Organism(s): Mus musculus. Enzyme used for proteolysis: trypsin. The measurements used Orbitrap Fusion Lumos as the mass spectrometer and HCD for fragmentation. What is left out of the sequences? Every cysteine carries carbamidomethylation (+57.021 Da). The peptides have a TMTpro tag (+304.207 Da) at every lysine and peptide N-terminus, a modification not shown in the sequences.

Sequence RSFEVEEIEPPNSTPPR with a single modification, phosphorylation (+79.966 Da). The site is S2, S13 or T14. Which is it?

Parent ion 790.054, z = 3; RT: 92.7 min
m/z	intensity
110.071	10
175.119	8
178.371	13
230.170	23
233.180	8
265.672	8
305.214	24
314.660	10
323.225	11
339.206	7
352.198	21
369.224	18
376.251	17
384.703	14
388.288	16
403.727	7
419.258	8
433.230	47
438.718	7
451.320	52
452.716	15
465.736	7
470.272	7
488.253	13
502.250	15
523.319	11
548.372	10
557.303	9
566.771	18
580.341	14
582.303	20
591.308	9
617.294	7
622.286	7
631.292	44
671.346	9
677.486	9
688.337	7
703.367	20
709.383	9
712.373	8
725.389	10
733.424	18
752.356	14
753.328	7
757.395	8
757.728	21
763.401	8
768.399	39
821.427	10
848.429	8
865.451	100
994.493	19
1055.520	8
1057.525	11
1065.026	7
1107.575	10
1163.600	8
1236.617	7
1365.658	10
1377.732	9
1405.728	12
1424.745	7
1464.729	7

The modification is assigned to S2: RS(+79.97)FEVEEIEPPNSTPPR. Ion evidence (y8(2+) at 433.230, b7(2+) at 631.292 and y8 at 865.451) fits S2, not S13. Supporting ion data: y8(2+) at 433.230, b7(2+) at 631.292 and y8 at 865.451. Fit: S2, not T14.

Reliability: 99%
What each peak is:
mz,ion
175.119,y1
369.224,y3
470.272,y4
557.303,y5
671.346,y6
768.399,y7
384.703,y7(2+)
865.451,y8
433.230,y8(2+)
994.493,y9
1107.575,y10
1236.617,y11
1365.658,y12
1464.729,y13
314.660,b2(2+)
452.716,b4(2+)
502.250,b5(2+)
566.771,b6(2+)
631.292,b7(2+)
752.356,b9(2+)
352.198,y3-17
848.429,y8-17
265.672,b2-98(2+)
339.206,b3-98(2+)
403.727,b4-98(2+)
1163.600,b7-98
582.303,b7-98(2+)
622.286,b7-18(2+)
1405.728,b9-98
703.367,b9-98(2+)
757.395,p-98(3+)
305.214,tag ion